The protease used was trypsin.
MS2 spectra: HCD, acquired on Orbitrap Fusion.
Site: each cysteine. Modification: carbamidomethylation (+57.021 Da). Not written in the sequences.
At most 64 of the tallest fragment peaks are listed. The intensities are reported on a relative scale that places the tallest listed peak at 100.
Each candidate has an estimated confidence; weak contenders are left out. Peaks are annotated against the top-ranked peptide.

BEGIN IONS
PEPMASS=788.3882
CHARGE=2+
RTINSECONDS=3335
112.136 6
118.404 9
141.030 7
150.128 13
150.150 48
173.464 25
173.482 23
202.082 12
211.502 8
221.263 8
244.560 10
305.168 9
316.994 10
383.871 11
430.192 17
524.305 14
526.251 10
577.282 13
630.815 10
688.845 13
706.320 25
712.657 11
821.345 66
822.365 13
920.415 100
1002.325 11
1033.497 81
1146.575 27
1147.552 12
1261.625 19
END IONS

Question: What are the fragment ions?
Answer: 202.082 is b2, 430.192 is b4, 526.251 is b5-NH3, 577.282 is y5, 706.320 is y6, 821.345 is y7, 920.415 is y8, 1033.497 is y9, 1146.575 is y10

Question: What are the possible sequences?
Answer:
* NSLDLLVDEAEMAR | 0.99

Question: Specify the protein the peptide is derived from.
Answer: dihydroxy-acid dehydratase (ilv3, B6K5X3), residues 547 to 560.

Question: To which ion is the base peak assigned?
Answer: The m/z 920.415 peak is y8, meaning the last 8 residues (VDEAEMAR), charge 1+.

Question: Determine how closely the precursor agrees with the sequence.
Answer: m/z calculated: 788.3878. Resulting error: +0.5 ppm.

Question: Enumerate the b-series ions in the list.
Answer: b2 and b4.